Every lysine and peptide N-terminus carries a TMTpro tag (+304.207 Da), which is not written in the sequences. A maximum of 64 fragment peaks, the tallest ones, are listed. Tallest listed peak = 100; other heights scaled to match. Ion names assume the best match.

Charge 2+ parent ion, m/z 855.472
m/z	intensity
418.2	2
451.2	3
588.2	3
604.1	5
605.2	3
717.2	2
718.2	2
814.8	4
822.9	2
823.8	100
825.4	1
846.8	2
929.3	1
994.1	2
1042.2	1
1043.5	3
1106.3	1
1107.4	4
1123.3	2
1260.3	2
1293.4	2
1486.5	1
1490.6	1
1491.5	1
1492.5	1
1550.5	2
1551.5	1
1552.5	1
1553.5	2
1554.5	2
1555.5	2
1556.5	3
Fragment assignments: 451.2 -> y1 +K, 588.2 -> y2 +H, 418.2 -> b1 +L, 604.1 -> b3 +AD
Leading candidate: LADLM(ox)EEHK
Match probability: 90%
Other contenders: none close
Formula: C62[13C]14H126N14[15N]4O23S; Monoisotopic mass: 1708.9315 Da; Intensity explained: 7%; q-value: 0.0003; Observed mass: 1708.929 Da; Stretches of unproven order: A2-D3, L4-E7

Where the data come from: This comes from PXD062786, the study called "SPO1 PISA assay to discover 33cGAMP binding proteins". The sample was sourced from Bacillus phage SPO1. Conditions of this sample: material: phage-infected cell lysate; extract: soluble protein after heat treatment (PISA); multiplexed conditions: buffer control, 3′3′-cGAMP 200 µM, 3′3′-cGG 200 µM; heat gradient 48–58 °C. Digestion was done with trypsin. Instrument and fragmentation method: Orbitrap Eclipse, CID. Fragments were measured at unit resolution, so match them within 0.5 m/z.